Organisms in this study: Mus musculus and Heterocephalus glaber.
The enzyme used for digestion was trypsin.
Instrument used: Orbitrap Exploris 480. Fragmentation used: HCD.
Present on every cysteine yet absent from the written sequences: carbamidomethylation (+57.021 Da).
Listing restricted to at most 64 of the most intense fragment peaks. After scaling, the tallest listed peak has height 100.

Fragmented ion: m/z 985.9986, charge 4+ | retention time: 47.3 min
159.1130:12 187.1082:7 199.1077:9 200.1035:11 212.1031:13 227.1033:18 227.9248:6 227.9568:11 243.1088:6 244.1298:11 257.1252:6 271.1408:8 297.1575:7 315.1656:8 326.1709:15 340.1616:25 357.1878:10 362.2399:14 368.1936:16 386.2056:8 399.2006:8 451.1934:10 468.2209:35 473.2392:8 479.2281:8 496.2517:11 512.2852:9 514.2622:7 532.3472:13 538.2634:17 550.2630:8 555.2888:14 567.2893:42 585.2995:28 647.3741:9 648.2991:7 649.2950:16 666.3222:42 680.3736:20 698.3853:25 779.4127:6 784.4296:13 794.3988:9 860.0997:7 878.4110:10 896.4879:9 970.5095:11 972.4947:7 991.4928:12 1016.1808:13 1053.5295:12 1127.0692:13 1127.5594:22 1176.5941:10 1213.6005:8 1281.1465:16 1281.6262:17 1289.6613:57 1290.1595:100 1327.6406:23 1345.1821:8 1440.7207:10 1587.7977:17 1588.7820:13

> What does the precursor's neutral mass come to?
With 1.00728 as the proton mass, (m/z − 1.00728) × 4 = 3939.965 Da.

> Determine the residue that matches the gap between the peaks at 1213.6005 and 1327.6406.
The two peaks differ by 114.0401; this matches asparagine (N), residue mass 114.0429.

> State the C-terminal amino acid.
Lysine [K].

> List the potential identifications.
SVGAAQAIPTPNQQPEVFYNQIFINNEWHDAVSKK (0.99)

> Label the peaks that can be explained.
a2+ at 159.1130 | b2+ at 187.1082 | int PT at 199.1077 | int AQ at 200.1035 | int PN at 212.1031 | int PE at 227.1033 | int NQ at 243.1088 | b3+ at 244.1298 | int QQ at 257.1252 | int AAQ at 271.1408 | b4-H2O+ at 297.1575 | b4+ at 315.1656 | int PEV at 326.1709 | int PNQ at 340.1616 | y3+ at 362.2399 | b5-H2O+ at 368.1936 | b5+ at 386.2056 | int PNQQ at 468.2209 | int PEVF at 473.2392 | b6-H2O+ at 496.2517 | b6+ at 514.2622 | y5+ at 532.3472 | int PTPNQ at 538.2634 | b7-H2O+ at 567.2893 | b7+ at 585.2995 | y6+ at 647.3741 | int PTPNQQ at 666.3222 | b8-H2O+ at 680.3736 | b8+ at 698.3853 | y7+ at 784.4296 | y13++ at 794.3988 | y21+++ at 860.0997 | b10+ at 896.4879 | y8+ at 970.5095 | y17++ at 1053.5295 | y18++ at 1127.0692 | y19++ at 1176.5941 | y10+ at 1213.6005 | y21-NH3++ at 1281.1465 | y11+ at 1327.6406 | y12+ at 1440.7207 | y13+ at 1587.7977